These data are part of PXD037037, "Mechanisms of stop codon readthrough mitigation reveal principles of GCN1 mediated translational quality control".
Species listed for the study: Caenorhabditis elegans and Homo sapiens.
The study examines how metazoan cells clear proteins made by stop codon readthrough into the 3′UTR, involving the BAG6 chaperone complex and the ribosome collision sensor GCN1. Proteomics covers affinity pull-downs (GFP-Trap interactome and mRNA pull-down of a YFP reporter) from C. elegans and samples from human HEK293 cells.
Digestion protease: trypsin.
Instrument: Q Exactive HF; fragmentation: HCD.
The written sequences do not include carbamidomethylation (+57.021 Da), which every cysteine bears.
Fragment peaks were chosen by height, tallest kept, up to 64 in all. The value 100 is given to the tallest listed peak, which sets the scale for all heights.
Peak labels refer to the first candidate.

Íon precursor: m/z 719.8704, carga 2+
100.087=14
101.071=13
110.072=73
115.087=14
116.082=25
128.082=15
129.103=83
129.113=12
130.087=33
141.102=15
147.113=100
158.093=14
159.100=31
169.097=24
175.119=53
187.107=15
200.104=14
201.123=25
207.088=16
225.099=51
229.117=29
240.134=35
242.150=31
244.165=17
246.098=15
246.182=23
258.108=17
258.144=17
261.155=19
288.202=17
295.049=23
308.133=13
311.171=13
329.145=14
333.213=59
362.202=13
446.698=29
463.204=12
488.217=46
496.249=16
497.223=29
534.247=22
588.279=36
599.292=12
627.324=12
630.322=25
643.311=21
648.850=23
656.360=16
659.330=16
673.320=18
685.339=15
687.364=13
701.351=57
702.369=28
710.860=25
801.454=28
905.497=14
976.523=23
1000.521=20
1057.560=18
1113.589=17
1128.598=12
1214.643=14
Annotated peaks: 101.071 (imm. Q), 110.072 (imm. H), 129.103 (y1-H2O), 130.087 (y1-NH3), 147.113 (y1), 207.088 (b2-H2O), 225.099 (b2), 246.182 (y2), 308.133 (b3-H2O), 333.213 (y3), 446.698 (b8 2+), 463.204 (b4), 488.217 (b9-H2O 2+), 497.223 (b9 2+), 534.247 (b5), 588.279 (b11-H2O 2+), 710.860 (prec-H2O 2+), 905.497 (y8), 976.523 (y9), 1113.589 (y10), 1214.643 (y11)
Best hit: HSTHATEQTISVK
Confidence: almost certain, 99%
Modifications: none
Elemental formula: C60H99N19O22
Monoisotopic mass: 1437.7212 Da
Precursor error: +3.5 ppm
Matched intensity: 45%
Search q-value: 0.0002
Protein's organism: Caenorhabditis elegans
Neutral mass: 1437.726 Da
Order not shown by the fragments: H1-S2, T6-Q8